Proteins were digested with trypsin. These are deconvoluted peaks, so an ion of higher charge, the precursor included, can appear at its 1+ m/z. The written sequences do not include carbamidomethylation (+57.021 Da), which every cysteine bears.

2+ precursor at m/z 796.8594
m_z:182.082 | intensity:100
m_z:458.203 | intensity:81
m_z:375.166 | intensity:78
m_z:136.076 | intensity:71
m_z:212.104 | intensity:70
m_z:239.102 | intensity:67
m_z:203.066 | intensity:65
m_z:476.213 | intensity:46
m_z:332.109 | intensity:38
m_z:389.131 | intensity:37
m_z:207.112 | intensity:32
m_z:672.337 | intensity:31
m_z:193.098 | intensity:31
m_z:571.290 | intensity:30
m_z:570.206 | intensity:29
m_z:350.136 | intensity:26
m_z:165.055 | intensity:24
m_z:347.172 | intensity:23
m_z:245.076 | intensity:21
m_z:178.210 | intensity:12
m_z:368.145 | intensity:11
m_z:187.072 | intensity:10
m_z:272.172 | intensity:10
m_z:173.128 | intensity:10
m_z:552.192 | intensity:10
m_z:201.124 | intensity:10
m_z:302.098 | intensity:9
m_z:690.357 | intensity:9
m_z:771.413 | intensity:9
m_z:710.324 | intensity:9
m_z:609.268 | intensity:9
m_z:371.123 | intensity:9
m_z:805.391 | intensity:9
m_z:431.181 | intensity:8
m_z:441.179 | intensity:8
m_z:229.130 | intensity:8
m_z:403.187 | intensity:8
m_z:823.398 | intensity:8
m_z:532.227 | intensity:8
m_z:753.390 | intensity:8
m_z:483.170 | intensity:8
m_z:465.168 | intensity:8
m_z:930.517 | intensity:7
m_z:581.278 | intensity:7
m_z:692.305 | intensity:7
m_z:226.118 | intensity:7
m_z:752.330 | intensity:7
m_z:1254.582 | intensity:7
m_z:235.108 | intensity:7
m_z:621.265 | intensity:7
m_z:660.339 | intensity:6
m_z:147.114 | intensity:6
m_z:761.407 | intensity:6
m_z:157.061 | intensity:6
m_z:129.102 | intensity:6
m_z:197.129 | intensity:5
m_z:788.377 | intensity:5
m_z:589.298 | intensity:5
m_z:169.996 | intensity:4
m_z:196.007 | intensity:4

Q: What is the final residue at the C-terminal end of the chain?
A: Tyrosine, i.e. Y.

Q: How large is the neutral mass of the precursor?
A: First m/z − 1.00728, then × 2: 1591.704 Da.

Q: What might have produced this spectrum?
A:
#1 AYPNYTITVSDEGY (almost certain, 99%)

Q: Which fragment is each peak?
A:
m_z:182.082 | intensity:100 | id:y1
m_z:458.203 | intensity:81 | id:none
m_z:375.166 | intensity:78 | id:int(YPN)
m_z:136.076 | intensity:71 | id:imm(Y)
m_z:212.104 | intensity:70 | id:none
m_z:239.102 | intensity:67 | id:y2
m_z:203.066 | intensity:65 | id:none
m_z:476.213 | intensity:46 | id:int(PNYT)
m_z:332.109 | intensity:38 | id:int(SDE)
m_z:389.131 | intensity:37 | id:int(SDEG)
m_z:207.112 | intensity:32 | id:a2
m_z:672.337 | intensity:31 | id:none
m_z:193.098 | intensity:31 | id:none
m_z:571.290 | intensity:30 | id:none
m_z:570.206 | intensity:29 | id:y5
m_z:350.136 | intensity:26 | id:y3-H2O
m_z:165.055 | intensity:24 | id:none
m_z:347.172 | intensity:23 | id:none
m_z:245.076 | intensity:21 | id:none
m_z:178.210 | intensity:12 | id:none
m_z:368.145 | intensity:11 | id:y3
m_z:187.072 | intensity:10 | id:none
m_z:272.172 | intensity:10 | id:none
m_z:173.128 | intensity:10 | id:none
m_z:552.192 | intensity:10 | id:y5-H2O
m_z:201.124 | intensity:10 | id:none
m_z:302.098 | intensity:9 | id:int(DEG)
m_z:690.357 | intensity:9 | id:none
m_z:771.413 | intensity:9 | id:none
m_z:710.324 | intensity:9 | id:none
m_z:609.268 | intensity:9 | id:b5
m_z:371.123 | intensity:9 | id:none
m_z:805.391 | intensity:9 | id:b7-H2O
m_z:431.181 | intensity:8 | id:int(VSDE)
m_z:441.179 | intensity:8 | id:none
m_z:229.130 | intensity:8 | id:none
m_z:403.187 | intensity:8 | id:none
m_z:823.398 | intensity:8 | id:b7
m_z:532.227 | intensity:8 | id:none
m_z:753.390 | intensity:8 | id:none
m_z:483.170 | intensity:8 | id:y4
m_z:465.168 | intensity:8 | id:none
m_z:930.517 | intensity:7 | id:none
m_z:581.278 | intensity:7 | id:none
m_z:692.305 | intensity:7 | id:b6-H2O
m_z:226.118 | intensity:7 | id:none
m_z:752.330 | intensity:7 | id:none
m_z:1254.582 | intensity:7 | id:none
m_z:235.108 | intensity:7 | id:b2
m_z:621.265 | intensity:7 | id:none
m_z:660.339 | intensity:6 | id:none
m_z:147.114 | intensity:6 | id:none
m_z:761.407 | intensity:6 | id:none
m_z:157.061 | intensity:6 | id:none
m_z:129.102 | intensity:6 | id:none
m_z:197.129 | intensity:5 | id:none
m_z:788.377 | intensity:5 | id:none
m_z:589.298 | intensity:5 | id:int(PNYTI)
m_z:169.996 | intensity:4 | id:none
m_z:196.007 | intensity:4 | id:none

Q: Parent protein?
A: Sex-regulated protein janus-A (LOC113496671, A0A7E5VUE7, Trichoplusia ni), residues 135 to 148.

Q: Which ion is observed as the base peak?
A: You are looking at y1 at m/z 182.082, which corresponds to the last residue (Y), charge 1+.

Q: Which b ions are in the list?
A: b2, b5 and b7.

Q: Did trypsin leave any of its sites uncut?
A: No site was missed.